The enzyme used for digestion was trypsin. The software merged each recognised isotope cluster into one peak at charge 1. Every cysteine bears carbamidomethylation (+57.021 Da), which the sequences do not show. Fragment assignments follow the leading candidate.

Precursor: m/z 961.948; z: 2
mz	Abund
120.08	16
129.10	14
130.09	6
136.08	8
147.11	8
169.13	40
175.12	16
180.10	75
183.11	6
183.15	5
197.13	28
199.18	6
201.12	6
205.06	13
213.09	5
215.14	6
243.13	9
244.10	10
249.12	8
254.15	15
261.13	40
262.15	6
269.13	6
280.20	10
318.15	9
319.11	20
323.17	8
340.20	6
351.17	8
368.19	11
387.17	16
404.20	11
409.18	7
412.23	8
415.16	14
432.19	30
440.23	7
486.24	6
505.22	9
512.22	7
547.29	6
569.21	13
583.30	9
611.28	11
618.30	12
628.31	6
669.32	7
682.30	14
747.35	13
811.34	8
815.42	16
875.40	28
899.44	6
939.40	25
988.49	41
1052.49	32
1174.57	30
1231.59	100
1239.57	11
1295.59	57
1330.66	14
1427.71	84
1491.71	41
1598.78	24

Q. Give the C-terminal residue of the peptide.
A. Arginine, i.e. R.

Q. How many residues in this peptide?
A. 16 residues.

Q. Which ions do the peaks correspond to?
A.
  175.12 y1
  262.15 y2
  409.18 y3
  569.21 y4
  682.30 y5
  939.40 y7
  1052.49 y8
  1295.59 y10
  1491.71 y12
  261.13 b2
  318.15 b3
  432.19 b4
  628.31 b6
  505.22 y4-CH4SO
  618.30 y5-CH4SO
  747.35 y6-CH4SO
  875.40 y7-CH4SO
  988.49 y8-CH4SO
  1174.57 y9-CH4SO
  1231.59 y10-CH4SO
  1330.66 y11-CH4SO
  1427.71 y12-CH4SO
  1598.78 y14-CH4SO
  197.13 b2-CH4SO
  254.15 b3-CH4SO
  368.19 b4-CH4SO
  415.16 b4-NH3
  512.22 b5-NH3
  611.28 b6-NH3
  404.20 a4
  269.13 internal GNP
  319.11 internal M[Oxidation]GN
  440.23 internal PVGW

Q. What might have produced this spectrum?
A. LM[Oxidation]GNPVGWLQELCM[Oxidation]SR
Estimated confidence: 99%
Other candidates: n/a

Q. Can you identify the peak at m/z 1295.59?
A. m/z 1295.59 is y10: the last 10 residues (GWLQELCMSR), charge 1+.

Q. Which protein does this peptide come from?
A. Interferon-inducible double-stranded RNA-dependent protein kinase activator A homolog isoform X1 (LOC118269071, A0A0K0K6V6, Spodoptera frugiperda), residues 178 to 193; it is shared, with other genes numbering 5.